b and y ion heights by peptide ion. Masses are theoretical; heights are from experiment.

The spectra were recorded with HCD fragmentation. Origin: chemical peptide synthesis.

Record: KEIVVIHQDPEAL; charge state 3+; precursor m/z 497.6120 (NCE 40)
1062.594 -> 5 [b9]
947.567 -> 2 [b8]
682.450 -> 9 [b6]
644.848 -> 1 [b11^2+]
580.327 -> 2 [b10^2+]
569.366 -> 10 [b5]
531.801 -> 39 [b9^2+]
474.287 -> 3 [b8^2+]
470.297 -> 10 [b4]
410.258 -> 6 [b7^2+]
371.229 -> 16 [b3]
258.145 -> 13 [b2]
203.139 -> 31 [y2]
132.102 -> 100 [y1]

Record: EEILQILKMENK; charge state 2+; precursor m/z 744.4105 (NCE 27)
1227.665 -> 25 [b10]
1116.645 -> 62 [y9]
1003.560 -> 75 [y8]
875.502 -> 75 [y7]
762.418 -> 75 [y6]
726.403 -> 50 [b6]
679.889 -> 12 [y11^2+]
649.334 -> 50 [y5]
615.368 -> 62 [y10^2+]
613.319 -> 62 [b5]
558.826 -> 38 [y9^2+]
521.239 -> 38 [y4]
502.284 -> 25 [y8^2+]
485.261 -> 25 [b4]
390.198 -> 12 [y3]
372.177 -> 100 [b3]
261.156 -> 50 [y2]
259.092 -> 75 [b2]
147.113 -> 25 [y1]

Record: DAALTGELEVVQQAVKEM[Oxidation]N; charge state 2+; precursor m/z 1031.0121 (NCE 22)
1524.790 -> 12 [b15]
1425.722 -> 10 [b14]
1403.720 -> 8 [y12]
1354.685 -> 8 [b13]
1290.636 -> 12 [y11]
1226.626 -> 10 [b12]
1161.593 -> 19 [y10]
1098.568 -> 34 [b11]
1062.525 -> 33 [y9]
999.499 -> 59 [b10]
964.985 -> 42 [b18^2+]
963.456 -> 36 [y8]
937.980 -> 5 [y17^2+]
902.461 -> 14 [y16^2+]
900.431 -> 32 [b9]
891.468 -> 37 [b17^2+]
845.919 -> 8 [y15^2+]
835.398 -> 26 [y7]
826.946 -> 5 [b16^2+]
795.396 -> 1 [y14^2+]
771.388 -> 21 [b8]
707.339 -> 26 [y6]
658.304 -> 21 [b7]
636.302 -> 27 [y5]
537.234 -> 100 [y4]
529.262 -> 3 [b6]
472.240 -> 19 [b5]
409.139 -> 34 [y3]
371.193 -> 11 [b4]
280.096 -> 37 [y2]
258.108 -> 14 [b3]
133.061 -> 3 [y1]

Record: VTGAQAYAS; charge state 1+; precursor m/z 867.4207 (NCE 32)
762.378 -> 17 [b8]
691.341 -> 28 [b7]
539.246 -> 8 [y5]
528.278 -> 100 [b6]
457.241 -> 55 [b5]
329.182 -> 64 [b4]
258.145 -> 23 [b3]
201.123 -> 41 [b2]
177.087 -> 9 [y2]

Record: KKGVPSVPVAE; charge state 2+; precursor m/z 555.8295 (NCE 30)
963.599 -> 17 [b10]
892.561 -> 54 [b9]
698.372 -> 20 [y7]
696.440 -> 95 [b7]
601.319 -> 2 [y6]
597.372 -> 3 [b6]
514.287 -> 3 [y5]
510.340 -> 4 [b5]
482.303 -> 41 [b10^2+]
446.784 -> 29 [b9^2+]
415.219 -> 100 [y4]
413.287 -> 44 [b4]
397.250 -> 39 [b8^2+]
348.724 -> 6 [b7^2+]
318.166 -> 5 [y3]
257.197 -> 13 [b2]
219.098 -> 85 [y2]
148.060 -> 44 [y1]